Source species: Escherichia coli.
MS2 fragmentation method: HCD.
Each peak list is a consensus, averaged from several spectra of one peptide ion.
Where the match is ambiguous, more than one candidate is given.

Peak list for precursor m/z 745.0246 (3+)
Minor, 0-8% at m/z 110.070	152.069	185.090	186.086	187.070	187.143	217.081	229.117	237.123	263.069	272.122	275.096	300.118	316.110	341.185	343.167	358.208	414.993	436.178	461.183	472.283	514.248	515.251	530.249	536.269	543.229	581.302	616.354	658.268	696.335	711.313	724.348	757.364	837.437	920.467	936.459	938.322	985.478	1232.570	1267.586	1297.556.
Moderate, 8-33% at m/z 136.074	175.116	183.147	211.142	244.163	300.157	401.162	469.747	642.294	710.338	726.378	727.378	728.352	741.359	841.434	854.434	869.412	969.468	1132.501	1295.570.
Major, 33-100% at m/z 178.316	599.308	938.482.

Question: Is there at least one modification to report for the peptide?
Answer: Yes, specifically dioxidation on M10.

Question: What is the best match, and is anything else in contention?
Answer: GQYGHVVIDM(+31.99)YPLEPGSNPK [0.99]

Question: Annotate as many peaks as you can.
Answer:
110.070 H immonium
136.074 Y immonium
183.147 internal PL-CO
186.086 b2
211.142 internal PL
229.117 internal ID
244.163 y2
272.122 b5++
300.157 y6++
341.185 y3-NH3
358.208 y3
469.747 y9++
543.229 b5
581.302 y6-H2O
599.308 y6
642.294 b6
710.338 y7-H2O
711.313 y7-NH3
724.348 b7-NH3
728.352 y7
741.359 b7
841.434 y8
854.434 b8
920.467 y9-H2O
938.482 y9
969.468 b9
1132.501 b10
1295.570 b11

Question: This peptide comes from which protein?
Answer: Elongation factor G (fusA, P0A6M8), residues 513 to 532.

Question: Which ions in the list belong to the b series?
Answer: b2, b5, b6, b7, b8, b9, b10 and b11.

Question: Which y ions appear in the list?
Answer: y2, y3, y6, y7, y8 and y9.